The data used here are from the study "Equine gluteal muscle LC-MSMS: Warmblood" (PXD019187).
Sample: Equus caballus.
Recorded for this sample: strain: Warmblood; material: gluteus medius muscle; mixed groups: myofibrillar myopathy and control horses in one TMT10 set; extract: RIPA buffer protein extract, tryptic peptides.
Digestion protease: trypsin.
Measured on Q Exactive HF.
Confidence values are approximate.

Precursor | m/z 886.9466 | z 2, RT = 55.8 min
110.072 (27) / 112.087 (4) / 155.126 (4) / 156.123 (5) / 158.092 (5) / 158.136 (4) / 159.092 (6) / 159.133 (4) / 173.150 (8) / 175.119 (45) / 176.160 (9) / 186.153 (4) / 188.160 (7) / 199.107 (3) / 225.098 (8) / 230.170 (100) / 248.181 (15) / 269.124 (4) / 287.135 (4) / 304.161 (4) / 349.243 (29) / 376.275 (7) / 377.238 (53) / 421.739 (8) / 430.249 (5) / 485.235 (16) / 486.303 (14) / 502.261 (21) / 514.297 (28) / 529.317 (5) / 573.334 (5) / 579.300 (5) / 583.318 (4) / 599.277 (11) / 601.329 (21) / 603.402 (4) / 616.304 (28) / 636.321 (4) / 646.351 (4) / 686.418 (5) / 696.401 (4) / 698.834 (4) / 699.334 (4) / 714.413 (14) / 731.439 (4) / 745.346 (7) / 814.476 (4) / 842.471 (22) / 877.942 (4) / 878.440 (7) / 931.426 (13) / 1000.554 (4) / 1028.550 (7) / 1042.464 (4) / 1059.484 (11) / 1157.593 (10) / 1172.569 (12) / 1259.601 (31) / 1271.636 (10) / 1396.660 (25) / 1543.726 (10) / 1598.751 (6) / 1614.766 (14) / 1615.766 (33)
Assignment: [TMT6plex]-FHSLQWENPTER
Estimated confidence: firm
Could also be: nothing close
Elemental formula: C77[13C]4H118N21[15N]O23
Precursor error: -3.3 ppm
Explained intensity: 80%
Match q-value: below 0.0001
From protein: Glycogen debranching enzyme (AGL, A8BQB4)
Species: Equus caballus
Measured neutral mass: 1771.879 Da
Fragment assignments: Imm-H (110.072), Imm-R-NH3 (112.087), y1-NH3 (158.092), Imm-W (159.092), y1 (175.119), internal PT (199.107), internal HS (225.098), tag ion (230.170), y2-NH3 (287.135), y2 (304.161), a1 (349.243), b1 (377.238), y4-NH3 (485.235), a2 (486.303), y4 (502.261), b2 (514.297), a3 (573.334), b7²⁺ (579.300), b3-H2O (583.318), y5-NH3 (599.277), b3 (601.329), y5 (616.304), b8²⁺ (636.321), a4 (686.418), b4-H2O (696.401), y11²⁺ (698.834), y11²⁺ isotope (699.334), b4 (714.413), y6 (745.346), a5 (814.476), b5 (842.471), precursor-H2O²⁺ (877.942), precursor-NH3²⁺ (878.440), y7 (931.426), a6 (1000.554), b6 (1028.550), y8-NH3 (1042.464), y8 (1059.484), b7 (1157.593), y9 (1172.569), y10 (1259.601), b8 (1271.636), y11 (1396.660)